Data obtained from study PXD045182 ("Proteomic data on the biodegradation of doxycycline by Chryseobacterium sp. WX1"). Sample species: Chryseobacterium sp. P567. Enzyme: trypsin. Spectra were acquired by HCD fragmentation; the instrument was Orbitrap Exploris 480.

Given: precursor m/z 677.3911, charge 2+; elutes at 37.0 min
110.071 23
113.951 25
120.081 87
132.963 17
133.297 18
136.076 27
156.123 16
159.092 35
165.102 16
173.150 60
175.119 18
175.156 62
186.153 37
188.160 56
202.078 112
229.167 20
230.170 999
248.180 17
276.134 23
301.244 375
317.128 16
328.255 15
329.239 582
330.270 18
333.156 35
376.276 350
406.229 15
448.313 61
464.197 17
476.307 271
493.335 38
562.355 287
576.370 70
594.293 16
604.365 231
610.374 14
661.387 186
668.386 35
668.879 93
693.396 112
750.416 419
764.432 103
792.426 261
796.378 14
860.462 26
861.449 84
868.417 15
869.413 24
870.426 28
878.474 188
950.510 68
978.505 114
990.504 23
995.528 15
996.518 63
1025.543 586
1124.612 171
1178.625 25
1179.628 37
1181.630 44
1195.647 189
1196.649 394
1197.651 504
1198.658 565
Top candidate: [TMT6plex]-VFQGMWK[TMT6plex] (99%)
Mods: a TMT 6/10/11-plex tag on the N-terminus and a TMT 6/10/11-plex tag on K7
Monoisotopic mass: 1352.7681 Da
Fragment ions: 376.276 is y1, 562.355 is y2, 693.396 is y3, 750.416 is y4, 878.474 is y5, 1025.543 is y6, 329.239 is b1, 476.307 is b2, 604.365 is b3, 661.387 is b4, 792.426 is b5, 978.505 is b6, 861.449 is y5-NH3, 301.244 is a1, 448.313 is a2, 576.370 is a3, 764.432 is a5, 950.510 is a6, 668.386 is precursor-H2O²⁺, 668.879 is precursor-NH3²⁺, 276.134 is int(FQ), 317.128 is int(QGM), 333.156 is int(FQG), 464.197 is int(FQGM), 120.081 is imm F, 159.092 is imm W, 230.170 is whole tag